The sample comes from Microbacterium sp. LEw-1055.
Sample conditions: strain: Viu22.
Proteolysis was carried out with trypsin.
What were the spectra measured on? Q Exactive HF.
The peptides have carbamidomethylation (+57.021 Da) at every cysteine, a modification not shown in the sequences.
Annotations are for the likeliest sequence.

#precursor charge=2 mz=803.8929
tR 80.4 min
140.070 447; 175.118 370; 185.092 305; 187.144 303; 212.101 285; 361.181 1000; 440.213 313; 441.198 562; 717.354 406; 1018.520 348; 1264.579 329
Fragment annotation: 175.118 y1; 361.181 y3; 717.354 y7; 1018.520 y10; 1264.579 y12; 212.101 b2-H2O; 440.213 b4-H2O; 441.198 b4-NH3
Possible identities:
1. QTLDMSTLAGIDEGR 90%
Precursor mass error: +2.7 ppm
Explained intensity: 77%
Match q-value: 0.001
Measured neutral mass: 1605.771 Da
Residues the ladder does not order: Q1-L3, D4-M5, S6-L8, A9-D12, E13-G14